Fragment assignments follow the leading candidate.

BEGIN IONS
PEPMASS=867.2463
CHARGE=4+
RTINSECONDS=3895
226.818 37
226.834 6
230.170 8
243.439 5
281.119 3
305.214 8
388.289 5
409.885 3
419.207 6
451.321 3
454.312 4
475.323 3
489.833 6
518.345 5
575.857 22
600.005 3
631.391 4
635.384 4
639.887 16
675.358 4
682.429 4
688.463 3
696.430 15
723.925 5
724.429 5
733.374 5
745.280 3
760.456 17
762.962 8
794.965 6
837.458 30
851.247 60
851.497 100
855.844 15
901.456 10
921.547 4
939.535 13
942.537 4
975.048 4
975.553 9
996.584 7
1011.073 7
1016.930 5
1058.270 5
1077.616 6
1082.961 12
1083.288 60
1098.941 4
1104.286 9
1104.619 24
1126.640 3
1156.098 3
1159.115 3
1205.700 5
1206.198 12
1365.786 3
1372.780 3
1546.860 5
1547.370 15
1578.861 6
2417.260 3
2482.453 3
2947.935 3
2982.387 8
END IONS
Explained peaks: 419.207 [y3 +PM[+15.9949]R], 901.456 [y8], 723.925 [y10^2 +IK[+304.2071]], 794.965 [y12^2 +AA], 475.323 [b2 +[+304.2071]-GL], 454.312 [b3^2 +K[+304.2071]], 489.833 [b4^2 +A], 518.345 [b5^2 +G], 575.857 [b6^2 +D], 639.887 [b7^2 +Q], 696.430 [b8^2 +I], 760.456 [b9^2 +Q], 939.535 [b13^2], 975.048 [b14^2 +A], 855.844 [b17^3 +AIK[+304.2071]], 837.458 [y8-64], 762.962 [y12-64^2], 851.247 [prec-64^4], 688.463 [int. AAIK[+304.2071]], 305.214 [cleaved tag], 724.429 [y10^2 iso1], 851.497 [prec-64^4 iso1]
Possible identities: {"[+304.2071]-GLK[+304.2071]AGDQIQSGVDAAIK[+304.2071]PGNTLPM[+15.9949]R": "99%"}
Error: -1.0 ppm
Bond coverage: 13 of 24
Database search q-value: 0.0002
Precursor neutral mass: 3464.956 Da
Order not shown by the fragments: G1-L2, S10-D13, I16-K17, P18-L22, P23-R25

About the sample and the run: Protein cleavage by trypsin. The mass spectrometer was Orbitrap Fusion Lumos.